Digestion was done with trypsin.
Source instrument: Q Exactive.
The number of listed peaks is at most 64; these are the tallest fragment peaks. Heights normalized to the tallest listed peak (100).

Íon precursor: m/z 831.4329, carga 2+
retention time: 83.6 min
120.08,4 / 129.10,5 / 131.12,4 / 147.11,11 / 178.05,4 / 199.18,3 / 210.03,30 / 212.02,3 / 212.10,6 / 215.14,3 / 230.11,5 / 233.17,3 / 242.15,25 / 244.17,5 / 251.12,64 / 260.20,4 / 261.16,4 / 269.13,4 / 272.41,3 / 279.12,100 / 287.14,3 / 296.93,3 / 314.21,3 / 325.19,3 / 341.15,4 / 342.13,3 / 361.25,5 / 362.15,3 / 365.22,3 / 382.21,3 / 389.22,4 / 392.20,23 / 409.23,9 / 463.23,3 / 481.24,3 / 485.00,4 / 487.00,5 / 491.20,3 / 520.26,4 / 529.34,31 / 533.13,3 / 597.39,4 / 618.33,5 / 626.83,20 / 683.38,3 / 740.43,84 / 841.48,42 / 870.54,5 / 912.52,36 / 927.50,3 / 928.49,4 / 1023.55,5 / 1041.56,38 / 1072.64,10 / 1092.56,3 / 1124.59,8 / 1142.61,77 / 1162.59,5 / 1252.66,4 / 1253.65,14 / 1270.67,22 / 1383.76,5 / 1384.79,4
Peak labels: 147.11 -> y(1) +K, 260.20 -> y(2) +L, 361.25 -> y(3) +T, 529.34 -> y(5) +PA, 740.43 -> y(7) +PN, 841.48 -> y(8) +T, 912.52 -> y(9) +A, 1041.56 -> y(10) +E, 1142.61 -> y(11) +T, 1270.67 -> y(12) +Q, 1383.76 -> y(13) +I, 279.12 -> b(2) +MF, 392.20 -> b(3) +I, 520.26 -> b(4) +Q, 129.10 -> y(1)-H2O, 1023.55 -> y(10)-H2O, 1124.59 -> y(11)-H2O, 1252.66 -> y(12)-H2O, 1253.65 -> y(12)-NH3, 626.83 -> y(12)-H2O²⁺, 683.38 -> y(13)-H2O²⁺, 251.12 -> a(2), 212.10 -> int(PN), 215.14 -> int(TL), 230.11 -> int(QT), 233.17 -> int(FI-CO), 242.15 -> int(IQ), 261.16 -> int(FI), 389.22 -> int(FIQ), 481.24 -> int(PNPAT), 120.08 -> imm. F
Peptide candidates:
#1 MFIQTEATPNPATLK, 0.99
Modifications: none; Formula: C74H120N18O23S; Error: +1.1 ppm; Cleavages seen: 11 of 14; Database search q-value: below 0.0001; Precursor neutral mass: 1660.851 Da; Order not shown by the fragments: M1-F2, P9-N10, P11-A12